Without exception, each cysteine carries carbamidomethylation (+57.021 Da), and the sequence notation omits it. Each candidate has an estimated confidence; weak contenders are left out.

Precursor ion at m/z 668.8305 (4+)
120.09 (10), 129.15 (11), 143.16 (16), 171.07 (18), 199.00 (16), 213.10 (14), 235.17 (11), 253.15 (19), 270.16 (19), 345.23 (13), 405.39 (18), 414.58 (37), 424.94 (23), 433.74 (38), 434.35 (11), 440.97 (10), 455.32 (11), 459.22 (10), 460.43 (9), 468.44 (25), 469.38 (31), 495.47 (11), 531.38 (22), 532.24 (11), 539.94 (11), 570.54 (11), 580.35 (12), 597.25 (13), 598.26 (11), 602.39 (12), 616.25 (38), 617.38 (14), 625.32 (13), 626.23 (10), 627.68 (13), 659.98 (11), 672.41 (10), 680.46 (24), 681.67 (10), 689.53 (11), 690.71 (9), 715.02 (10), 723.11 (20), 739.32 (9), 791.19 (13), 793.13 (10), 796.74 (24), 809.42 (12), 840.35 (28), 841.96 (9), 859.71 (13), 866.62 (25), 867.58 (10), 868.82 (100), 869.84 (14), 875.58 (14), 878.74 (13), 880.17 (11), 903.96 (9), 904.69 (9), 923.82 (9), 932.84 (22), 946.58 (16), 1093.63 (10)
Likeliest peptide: LRPTPDEGAGSFTLHFAGESAGPTEK
Certainty: secure, 99%
Elemental formula: C117H178N32O40 | Monoisotopic mass: 2671.2878 Da | Intensity explained: 49% | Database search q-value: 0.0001 | From protein: AMP-binding protein (KEC54_12170, A0AAX3WL43) | Order not shown by the fragments: L1-T4, P5-D6, T13-H15, G18-E19, G22-K26
Peak annotations:
y17^2 868.82
b8^2 433.74
y12^2 or y19-H2O^3 616.25
b9^2 469.38
y16^2 840.35
b8 866.62
b4 468.44
b6 680.46
y15^2 796.74
y5 531.38
y19^2 932.84
y14^2 723.11
b7^2 405.39
y10 946.58
y9 875.58
y6 602.39
y7 689.53
F immonium 120.09
y13^2 or y7-NH3 672.41
b8+i 867.58
y11 1093.63
y18^2 903.96

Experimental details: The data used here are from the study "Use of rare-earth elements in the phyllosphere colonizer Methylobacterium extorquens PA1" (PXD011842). Species: Methylorubrum extorquens PA1. The protein sample was treated with trypsin for digestion. Note that the data were acquired on Orbitrap Fusion with HCD fragmentation. MS2 resolution: low (0.5 m/z tolerance).